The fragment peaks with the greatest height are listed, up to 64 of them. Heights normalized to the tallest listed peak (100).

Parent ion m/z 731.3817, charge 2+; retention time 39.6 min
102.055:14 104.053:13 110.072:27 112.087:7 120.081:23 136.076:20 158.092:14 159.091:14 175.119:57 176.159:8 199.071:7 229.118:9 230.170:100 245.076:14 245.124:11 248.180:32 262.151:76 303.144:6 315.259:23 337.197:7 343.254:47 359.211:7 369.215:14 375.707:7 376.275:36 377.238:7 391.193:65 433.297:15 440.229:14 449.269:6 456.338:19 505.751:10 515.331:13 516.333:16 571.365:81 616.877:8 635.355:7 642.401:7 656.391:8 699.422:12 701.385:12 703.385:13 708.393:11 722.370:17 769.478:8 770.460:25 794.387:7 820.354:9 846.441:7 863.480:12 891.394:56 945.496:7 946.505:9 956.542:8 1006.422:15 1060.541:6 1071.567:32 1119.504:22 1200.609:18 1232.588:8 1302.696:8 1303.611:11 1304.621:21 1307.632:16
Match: [+229.1629]-LLDAGAWDESR
How sure: 99%
Error: +1.8 ppm; Backbone bonds with an ion: 10 of 10; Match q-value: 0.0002; Neutral mass: 1460.749 Da; Order not fixed by the main ion series: none
Assignments:
175.119,y1
262.151,y2
391.193,y3
820.354,y7
891.394,y8
1006.422,y9
1119.504,y10
343.254,b1
456.338,b2
571.365,b3
642.401,b4
699.422,b5
770.460,b6
956.542,b7
1071.567,b8
1200.609,b9
158.092,y1-NH3
245.124,y2-NH3
315.259,a1
722.370,p-H2O++
229.118,int LD
245.076,int DE
102.055,imm. E
112.087,imm. R-NH3
159.091,imm. W
230.170,intact tag

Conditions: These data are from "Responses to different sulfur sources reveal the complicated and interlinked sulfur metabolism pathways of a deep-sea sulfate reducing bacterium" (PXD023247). Sample organism: Oceanidesulfovibrio marinus. A sulfate-reducing bacterium isolated from deep-sea cold seep sediment was grown in sulfate-reducing medium with different added sulfur sources (sulfate, thiosulfate, sulfite, sulfide) or incubated in situ at a cold seep versus the laboratory, and its proteome was compared by TMT-labelled quantitative proteomics. The runs are high-pH reverse-phase fractions of a pooled TMT-labelled peptide mixture. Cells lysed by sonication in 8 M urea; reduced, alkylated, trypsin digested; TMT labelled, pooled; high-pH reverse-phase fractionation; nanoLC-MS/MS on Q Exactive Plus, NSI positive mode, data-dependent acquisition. The sample: run type: fraction series; strain: CS1; material: cells. The proteins were cleaved with trypsin. The instrument in this experiment was Q Exactive Plus; ions were fragmented by HCD.